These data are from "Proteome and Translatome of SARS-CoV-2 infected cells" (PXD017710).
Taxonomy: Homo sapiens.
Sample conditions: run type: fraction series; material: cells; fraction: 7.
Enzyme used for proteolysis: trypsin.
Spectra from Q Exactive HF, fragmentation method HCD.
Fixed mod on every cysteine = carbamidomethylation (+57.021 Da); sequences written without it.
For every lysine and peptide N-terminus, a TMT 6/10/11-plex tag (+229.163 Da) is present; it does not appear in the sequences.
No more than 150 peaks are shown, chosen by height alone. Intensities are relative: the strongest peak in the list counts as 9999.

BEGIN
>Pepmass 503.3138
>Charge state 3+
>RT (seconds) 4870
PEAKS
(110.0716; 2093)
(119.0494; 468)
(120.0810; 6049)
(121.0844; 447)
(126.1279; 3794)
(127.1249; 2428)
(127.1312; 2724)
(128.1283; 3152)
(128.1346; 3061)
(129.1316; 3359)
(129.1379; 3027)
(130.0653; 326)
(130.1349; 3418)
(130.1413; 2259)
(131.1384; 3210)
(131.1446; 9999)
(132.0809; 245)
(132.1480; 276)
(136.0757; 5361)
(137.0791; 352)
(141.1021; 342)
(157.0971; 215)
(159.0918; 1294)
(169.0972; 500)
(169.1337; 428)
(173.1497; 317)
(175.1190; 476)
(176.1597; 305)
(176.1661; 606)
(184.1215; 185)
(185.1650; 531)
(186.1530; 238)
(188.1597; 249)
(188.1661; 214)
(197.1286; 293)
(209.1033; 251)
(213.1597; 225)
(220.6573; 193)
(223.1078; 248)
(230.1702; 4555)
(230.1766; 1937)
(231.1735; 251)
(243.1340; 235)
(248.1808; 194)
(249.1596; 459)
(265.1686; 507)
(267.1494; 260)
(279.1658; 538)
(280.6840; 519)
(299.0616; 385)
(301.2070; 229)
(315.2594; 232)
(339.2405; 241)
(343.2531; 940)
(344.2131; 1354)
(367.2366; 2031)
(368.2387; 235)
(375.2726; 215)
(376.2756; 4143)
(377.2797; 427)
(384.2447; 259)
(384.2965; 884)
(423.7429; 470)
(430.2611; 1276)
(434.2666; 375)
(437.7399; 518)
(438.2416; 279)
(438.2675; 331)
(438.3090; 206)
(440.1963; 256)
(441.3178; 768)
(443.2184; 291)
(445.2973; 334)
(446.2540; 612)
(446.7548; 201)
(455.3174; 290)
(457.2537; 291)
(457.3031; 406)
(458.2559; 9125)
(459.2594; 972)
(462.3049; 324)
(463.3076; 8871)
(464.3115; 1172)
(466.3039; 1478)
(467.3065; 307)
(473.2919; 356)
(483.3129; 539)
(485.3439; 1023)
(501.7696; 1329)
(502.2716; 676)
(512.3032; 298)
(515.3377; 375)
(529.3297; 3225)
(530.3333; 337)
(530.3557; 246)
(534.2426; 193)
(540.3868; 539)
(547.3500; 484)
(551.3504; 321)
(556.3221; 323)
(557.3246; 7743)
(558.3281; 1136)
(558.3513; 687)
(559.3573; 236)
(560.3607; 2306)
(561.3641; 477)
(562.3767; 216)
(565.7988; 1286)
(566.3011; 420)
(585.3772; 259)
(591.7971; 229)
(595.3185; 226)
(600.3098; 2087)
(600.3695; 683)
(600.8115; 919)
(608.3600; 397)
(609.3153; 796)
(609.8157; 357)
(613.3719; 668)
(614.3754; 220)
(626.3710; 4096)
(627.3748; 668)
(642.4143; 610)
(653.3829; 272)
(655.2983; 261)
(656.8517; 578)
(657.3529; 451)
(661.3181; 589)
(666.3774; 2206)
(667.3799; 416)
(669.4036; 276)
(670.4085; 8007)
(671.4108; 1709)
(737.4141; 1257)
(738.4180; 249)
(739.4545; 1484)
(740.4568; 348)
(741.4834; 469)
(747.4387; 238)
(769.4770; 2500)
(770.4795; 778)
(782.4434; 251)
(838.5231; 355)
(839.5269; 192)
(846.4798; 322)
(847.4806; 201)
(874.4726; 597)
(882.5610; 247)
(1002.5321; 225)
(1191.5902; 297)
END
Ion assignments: y1 +K = 376.2756 | y2 +S = 463.3076 | y3 +Y = 626.3710 | y4 +L = 739.4545 | y5 +V = 838.5231 | b1 +N = 344.2131 | b2 +N = 458.2559 | b3 +V = 557.3246 | b4 +L = 670.4085 | b5 +V = 769.4770 | b6 +L = 882.5610 | y2-H2O = 445.2973 | y3-H2O = 608.3600 | b4-NH3 = 653.3829 | a2 = 430.2611 | a3 = 529.3297 | a4 = 642.4143 | a5 = 741.4834 | VL-CO internal = 185.1650 | VL internal = 213.1597 | immonium Y = 136.0757 | intact tag = 230.1702 | tag reporter = 126.1279 | tag reporter = 127.1249 | tag reporter = 127.1312 | tag reporter = 128.1283 | tag reporter = 128.1346 | tag reporter = 129.1316 | tag reporter = 129.1379 | tag reporter = 130.1349 | tag reporter = 130.1413 | tag reporter = 131.1384 | tag reporter = 131.1446 | tag reporter isotope = 132.1480 | immonium Y isotope = 137.0791 | intact tag isotope = 231.1735 | y1 isotope = 377.2797 | b2 isotope = 459.2594 | y2 isotope = 464.3115 | a3 isotope = 530.3333 | b3 isotope = 558.3281 | y3 isotope = 627.3748 | b4 isotope = 671.4108 | y4 isotope = 740.4568 | b5 isotope = 770.4795 | y5 isotope = 839.5269
Ranking:
#1 NNVLVLYSK	firm, 99%
Elemental formula: C64[13C]8H120N14[15N]2O18 | Monoisotopic mass: 1506.9176 Da | Precursor error: +1.3 ppm | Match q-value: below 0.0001 | Organism: Homo sapiens